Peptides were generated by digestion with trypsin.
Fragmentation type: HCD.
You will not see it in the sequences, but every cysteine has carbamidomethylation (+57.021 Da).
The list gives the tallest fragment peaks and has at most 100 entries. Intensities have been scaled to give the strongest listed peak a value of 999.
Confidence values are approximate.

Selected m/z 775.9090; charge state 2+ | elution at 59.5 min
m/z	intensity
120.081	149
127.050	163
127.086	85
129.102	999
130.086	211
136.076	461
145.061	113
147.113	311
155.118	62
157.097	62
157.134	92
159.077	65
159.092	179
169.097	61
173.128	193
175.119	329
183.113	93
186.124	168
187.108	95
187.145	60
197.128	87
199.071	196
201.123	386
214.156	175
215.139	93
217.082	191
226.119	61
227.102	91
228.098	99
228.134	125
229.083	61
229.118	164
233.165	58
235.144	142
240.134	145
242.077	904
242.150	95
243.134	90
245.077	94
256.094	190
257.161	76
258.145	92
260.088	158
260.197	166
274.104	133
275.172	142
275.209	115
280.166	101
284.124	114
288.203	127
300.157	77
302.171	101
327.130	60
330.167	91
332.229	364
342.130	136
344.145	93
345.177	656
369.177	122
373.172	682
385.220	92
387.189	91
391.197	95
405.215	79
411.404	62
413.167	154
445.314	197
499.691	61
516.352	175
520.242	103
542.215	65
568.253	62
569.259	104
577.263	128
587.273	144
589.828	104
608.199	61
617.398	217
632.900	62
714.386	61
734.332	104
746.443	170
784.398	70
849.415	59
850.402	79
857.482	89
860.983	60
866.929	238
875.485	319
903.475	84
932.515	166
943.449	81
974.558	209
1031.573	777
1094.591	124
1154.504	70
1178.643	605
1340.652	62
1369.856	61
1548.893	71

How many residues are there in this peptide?
Its length is 14 residues.

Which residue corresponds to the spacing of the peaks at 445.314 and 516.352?
With a residue mass of 71.037, alanine (A) matches the gap of 71.038.

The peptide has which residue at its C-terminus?
Lysine (K).

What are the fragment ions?
147.113 (y1 +K); 275.209 (y2 +K); 332.229 (y3 +G); 445.314 (y4 +I); 516.352 (y5 +A); 617.398 (y6 +T); 746.443 (y7 +E); 875.485 (y8 +E); 974.558 (y9 +V); 1031.573 (y10 +G); 1178.643 (y11 +F); 589.828 (y11^2); 145.061 (b1 +[+43.0058]-T); 260.088 (b2 +D); 373.172 (b3 +I); 520.242 (b4 +F); 577.263 (b5 +G); 129.102 (y1-18); 130.086 (y1-17); 857.482 (y8-18); 242.077 (b2-18); 345.177 (a3); 157.097 (int(GV)); 186.124 (int(GK)); 201.123 (int(DI-28)); 229.118 (int(DI)); 242.150 (int(AIG)); 120.081 (immonium F)

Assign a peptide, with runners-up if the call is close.
[+43.0058]-TDIFGVEETAIGKK
Match confidence: 99%

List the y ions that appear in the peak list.
y1, y2, y3, y4, y5, y6, y7, y8, y9, y10 and y11.